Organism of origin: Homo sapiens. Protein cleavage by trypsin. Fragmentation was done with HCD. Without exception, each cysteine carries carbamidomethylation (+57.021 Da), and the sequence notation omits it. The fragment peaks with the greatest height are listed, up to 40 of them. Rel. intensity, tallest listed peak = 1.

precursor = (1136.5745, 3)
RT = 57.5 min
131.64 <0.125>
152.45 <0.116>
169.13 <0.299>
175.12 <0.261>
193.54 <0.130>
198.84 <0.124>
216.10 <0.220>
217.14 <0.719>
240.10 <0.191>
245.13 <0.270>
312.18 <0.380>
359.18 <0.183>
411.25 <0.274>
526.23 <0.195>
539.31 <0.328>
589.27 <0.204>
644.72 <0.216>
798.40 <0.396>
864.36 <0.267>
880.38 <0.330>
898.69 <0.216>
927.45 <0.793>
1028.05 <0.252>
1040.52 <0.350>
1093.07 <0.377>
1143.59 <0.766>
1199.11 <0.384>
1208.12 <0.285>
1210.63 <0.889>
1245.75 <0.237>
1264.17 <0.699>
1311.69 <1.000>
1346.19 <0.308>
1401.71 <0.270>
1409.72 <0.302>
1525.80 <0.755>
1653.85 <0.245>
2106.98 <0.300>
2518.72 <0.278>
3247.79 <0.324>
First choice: IMNTEQYIQTMTWLQTLTGLLEQMQVHR picked at isotope +1
Certainty: strong, 90%
Modified residues: none; Calculated monoisotopic mass: 3405.6883 Da; Backbone bonds with an ion: 17 of 27
Fragment matches:
| m/z | ion |
|---|---|
| 175.12 | y1 |
| 216.10 | internal NT |
| 217.14 | a2 |
| 245.13 | b2 |
| 312.18 | y2 |
| 359.18 | b3 |
| 411.25 | y3 |
| 539.31 | y4 |
| 589.27 | b5 |
| 798.40 | y6 |
| 880.38 | b7 |
| 927.45 | y7 |
| 1040.52 | y8 |
| 1093.07 | y18++ |
| 1143.59 | y19++ |
| 1199.11 | y20-NH3++ |
| 1210.63 | y10 |
| 1264.17 | y21++ |
| 1311.69 | y11 |
| 1409.72 | y23++ |
| 1525.80 | y13 |
| 1653.85 | y14 |